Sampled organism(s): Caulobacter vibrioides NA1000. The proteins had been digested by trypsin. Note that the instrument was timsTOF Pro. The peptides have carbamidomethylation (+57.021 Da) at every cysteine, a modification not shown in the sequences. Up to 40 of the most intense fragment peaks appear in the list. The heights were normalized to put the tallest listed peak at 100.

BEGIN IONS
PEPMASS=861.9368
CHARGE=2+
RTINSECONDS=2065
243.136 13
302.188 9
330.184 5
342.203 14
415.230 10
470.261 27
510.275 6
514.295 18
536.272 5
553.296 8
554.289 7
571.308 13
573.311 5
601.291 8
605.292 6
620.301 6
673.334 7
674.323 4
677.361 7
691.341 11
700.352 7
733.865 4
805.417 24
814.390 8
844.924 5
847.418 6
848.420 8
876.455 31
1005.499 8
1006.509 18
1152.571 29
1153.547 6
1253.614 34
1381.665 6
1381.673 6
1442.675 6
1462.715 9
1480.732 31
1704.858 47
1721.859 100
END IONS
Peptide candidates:
1) LEVQTFEAQYVNGPK: almost certain
Mods: none | Elemental formula: C78H119N19O25 | Error: -2.0 ppm | Observed mass: 1721.859 Da | Residues the ladder does not order: L1-E2, N12-K15
Interpreted peaks:
ion	m/z
b2	243.136
b3	342.203
y4	415.230
b4	470.261
y5	514.295
b5-H2O	553.296
b5	571.308
y6	677.361
y12^2+	691.341
y7	805.417
b7	847.418
y8	876.455
y9	1005.499
y10	1152.571
y11	1253.614
y12	1381.673
y13	1480.732